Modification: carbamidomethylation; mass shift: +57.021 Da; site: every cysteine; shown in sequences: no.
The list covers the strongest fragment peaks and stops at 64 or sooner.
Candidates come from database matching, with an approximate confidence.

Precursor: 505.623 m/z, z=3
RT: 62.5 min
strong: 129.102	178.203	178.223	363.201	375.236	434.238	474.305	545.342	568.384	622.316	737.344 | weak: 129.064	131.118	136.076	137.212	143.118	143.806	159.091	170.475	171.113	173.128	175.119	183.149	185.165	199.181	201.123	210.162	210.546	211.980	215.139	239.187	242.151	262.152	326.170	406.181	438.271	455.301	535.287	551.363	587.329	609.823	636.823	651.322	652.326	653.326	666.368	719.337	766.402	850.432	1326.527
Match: KVINLPLDSTATSR
Estimated confidence: 99%
Molecular formula: C65H115N19O22; Matched intensity: 40%; Bond coverage: 10 of 13; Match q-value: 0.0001; Residues whose order the peaks leave open: K1-N4
What each peak is: 175.119 -> y1 | 210.162 -> b2-H2O | 262.152 -> y2 | 326.170 -> internal-PLD | 363.201 -> y3 | 434.238 -> y4 | 438.271 -> b4-NH3 | 455.301 -> b4 | 535.287 -> y5 | 551.363 -> b5-NH3 | 568.384 -> b5 | 622.316 -> y6 | 719.337 -> y7-H2O | 737.344 -> y7 | 850.432 -> y8

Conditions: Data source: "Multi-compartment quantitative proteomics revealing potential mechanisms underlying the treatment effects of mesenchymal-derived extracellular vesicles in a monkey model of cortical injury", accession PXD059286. Organism of origin: Macaca mulatta. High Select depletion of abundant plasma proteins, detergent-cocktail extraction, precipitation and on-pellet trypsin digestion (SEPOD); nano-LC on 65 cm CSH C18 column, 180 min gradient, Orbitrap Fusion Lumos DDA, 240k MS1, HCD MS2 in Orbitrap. The peptides result from digestion with trypsin. The instrument was Orbitrap Fusion Lumos, and the fragmentation method was HCD.